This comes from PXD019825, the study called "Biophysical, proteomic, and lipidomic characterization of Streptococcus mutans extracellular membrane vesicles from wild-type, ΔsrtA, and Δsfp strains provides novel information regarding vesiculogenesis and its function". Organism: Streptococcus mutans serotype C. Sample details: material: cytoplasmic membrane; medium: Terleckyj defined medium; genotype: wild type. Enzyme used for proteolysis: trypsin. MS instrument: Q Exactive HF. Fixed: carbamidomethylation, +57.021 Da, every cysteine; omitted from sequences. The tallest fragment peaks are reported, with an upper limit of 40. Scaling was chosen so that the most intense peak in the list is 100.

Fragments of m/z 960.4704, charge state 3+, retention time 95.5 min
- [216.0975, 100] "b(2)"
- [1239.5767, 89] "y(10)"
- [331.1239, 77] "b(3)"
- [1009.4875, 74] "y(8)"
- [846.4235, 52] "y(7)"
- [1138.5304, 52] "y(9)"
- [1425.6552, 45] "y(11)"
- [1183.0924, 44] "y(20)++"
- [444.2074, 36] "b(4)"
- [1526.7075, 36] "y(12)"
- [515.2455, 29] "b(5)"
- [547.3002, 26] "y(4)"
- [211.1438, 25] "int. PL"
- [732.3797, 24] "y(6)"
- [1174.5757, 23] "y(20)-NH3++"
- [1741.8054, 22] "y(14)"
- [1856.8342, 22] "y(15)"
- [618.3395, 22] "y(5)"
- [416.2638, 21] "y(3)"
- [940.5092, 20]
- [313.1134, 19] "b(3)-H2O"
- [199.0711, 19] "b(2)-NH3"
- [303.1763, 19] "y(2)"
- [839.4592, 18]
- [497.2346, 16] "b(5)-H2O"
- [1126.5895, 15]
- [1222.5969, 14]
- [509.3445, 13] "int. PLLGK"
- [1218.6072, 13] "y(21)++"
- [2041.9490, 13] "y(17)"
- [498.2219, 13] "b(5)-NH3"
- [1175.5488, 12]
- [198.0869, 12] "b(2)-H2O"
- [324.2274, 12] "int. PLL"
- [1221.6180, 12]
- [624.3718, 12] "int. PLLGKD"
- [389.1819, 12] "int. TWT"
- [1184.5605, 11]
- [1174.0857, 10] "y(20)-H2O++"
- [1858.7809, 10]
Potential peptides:
  NTDLAPLLGKDSQTWTEYNNAMLQR | 99%
Modifications: none | Calculated mass: 2878.3920 Da | Precursor mass error: -0.9 ppm | Backbone bonds with an ion: 18 of 24 | Order not shown by the fragments: N1-T2, P6-L8, G9-K10, S12-Q13, Q24-R25